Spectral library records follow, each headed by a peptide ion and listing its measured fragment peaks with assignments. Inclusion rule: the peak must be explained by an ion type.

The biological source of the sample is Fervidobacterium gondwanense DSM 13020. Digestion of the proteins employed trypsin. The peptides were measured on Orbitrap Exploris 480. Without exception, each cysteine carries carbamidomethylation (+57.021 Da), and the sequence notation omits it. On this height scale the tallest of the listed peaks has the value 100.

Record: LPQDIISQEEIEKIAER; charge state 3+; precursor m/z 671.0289
(836.938 100) "y14²⁺"
(633.331 88) "y16³⁺"
(745.416 67) "y6"
(666.345 65) "y11²⁺"
(175.118 52) "y1"
(454.229 41) "b4"
(1331.657 40) "y11"
(616.373 39) "y5"
(858.491 39) "y7"
(375.200 38) "y3"
(341.144 35) "int(PQD)"
(567.316 33) "b5"
(722.883 33) "y12²⁺"
Assignment confidence: 99%

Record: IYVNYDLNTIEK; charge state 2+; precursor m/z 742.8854
(249.160 100) "a2"
(136.076 78) "Imm-Y"
(277.155 50) "b2"
(1208.617 37) "y10"
(1109.546 35) "y9"
(832.437 20) "y7"
(717.414 15) "y6"
(129.103 14) "y1-H2O"
(147.113 13) "y1"
(604.333 12) "y5"
(1191.612 12) "b10-H2O"
Assignment confidence: 99%

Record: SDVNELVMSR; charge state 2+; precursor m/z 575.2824
(848.428 100) "y7"
(605.344 69) "y5"
(492.259 55) "y4"
(393.189 53) "y3"
(734.386 50) "y6"
(203.066 49) "b2"
(262.149 24) "y2"
(175.120 23) "y1"
Assignment confidence: 99%

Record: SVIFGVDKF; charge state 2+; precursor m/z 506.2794
(159.113 100) "a2"
(187.108 48) "b2"
(712.368 25) "y6"
(244.129 25) "int(DK)"
(565.298 24) "y5"
(294.182 16) "y2"
(233.165 15) "int(IF-CO)"
(825.447 15) "y7"
(120.081 15) "Imm-F"
(409.208 13) "y3"
(419.192 11) "int(FGVD)"
(318.181 8) "int(IFG)"
(300.192 7) "b3"
(261.160 7) "int(IF)"
(547.285 5) "y5-H2O"
(166.087 4) "y1"
(205.097 4) "int(FG)"
(391.198 4) "y3-H2O"
(304.164 3) "int(FGV)"
(417.249 3) "int(VIFG)"
(508.275 2) "y4"
(400.220 2) "int(GVDK)"
(356.685 2) "y6²⁺"
(272.122 2) "int(GVD)"
(343.196 2) "int(VDK)"
Assignment confidence: 99%